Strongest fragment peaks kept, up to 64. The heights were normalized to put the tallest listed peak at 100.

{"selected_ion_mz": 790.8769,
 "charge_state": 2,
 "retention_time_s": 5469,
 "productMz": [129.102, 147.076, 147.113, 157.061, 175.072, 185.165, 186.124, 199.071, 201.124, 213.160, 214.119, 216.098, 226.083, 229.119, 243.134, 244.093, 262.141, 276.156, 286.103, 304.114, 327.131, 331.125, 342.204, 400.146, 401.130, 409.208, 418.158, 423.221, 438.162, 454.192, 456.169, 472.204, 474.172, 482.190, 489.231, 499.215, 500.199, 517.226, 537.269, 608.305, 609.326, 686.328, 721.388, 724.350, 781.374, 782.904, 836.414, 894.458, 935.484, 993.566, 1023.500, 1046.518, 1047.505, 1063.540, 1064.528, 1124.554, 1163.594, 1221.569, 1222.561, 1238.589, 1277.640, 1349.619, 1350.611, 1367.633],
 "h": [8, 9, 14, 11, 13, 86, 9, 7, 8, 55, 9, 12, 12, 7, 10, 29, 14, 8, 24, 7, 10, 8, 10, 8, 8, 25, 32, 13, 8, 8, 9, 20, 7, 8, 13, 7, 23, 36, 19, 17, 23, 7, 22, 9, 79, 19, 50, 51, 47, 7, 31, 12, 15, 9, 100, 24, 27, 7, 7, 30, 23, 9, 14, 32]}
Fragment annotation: 129.102 -> y1-H2O | 147.076 -> a2 | 147.113 -> y1 | 157.061 -> b2-H2O | 175.072 -> b2 | 186.124 -> internal NV-CO | 201.124 -> internal VQ(+0.98)-CO | 214.119 -> internal NV | 216.098 -> internal EN-CO | 226.083 -> internal EN-H2O | 229.119 -> internal VQ(+0.98) | 244.093 -> internal EN | 276.156 -> y2 | 286.103 -> b3-H2O | 304.114 -> b3 | 331.125 -> internal SEN | 400.146 -> b4-H2O | 401.130 -> b4-NH3 | 418.158 -> b4 | 423.221 -> y3 | 472.204 -> internal ENVQ(+0.98) | 489.231 -> a5 | 499.215 -> b5-H2O | 500.199 -> b5-NH3 | 517.226 -> b5 | 537.269 -> y4 | 608.305 -> y5 | 721.388 -> y6 | 836.414 -> y7 | 935.484 -> y8 | 1046.518 -> y9-H2O | 1047.505 -> y9-NH3 | 1064.528 -> y9 | 1163.594 -> y10 | 1277.640 -> y11
Interpretation: SSENVQ(+0.98)VDLANFEK, probability 99%
Mods: deamidation on Q6 | Theoretical neutral mass: 1579.7366 Da | Mass error: +1.7 ppm | Matched intensity: 52% | Backbone bonds with an ion: 12 of 13 | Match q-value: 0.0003 | From protein: 5'-3' exoribonuclease 1 (XRN1, P22147) | Taxon: Saccharomyces cerevisiae | Neutral mass: 1579.739 Da

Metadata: The sample originates from Saccharomyces cerevisiae. Sample conditions: treatment: anti-FLAG pull-down (bait Xrn1-FLAG); extract: SDS-PAGE in-gel tryptic digest. Enzymatic digestion was performed using trypsin. The spectra come from Q Exactive, and fragmentation was by HCD.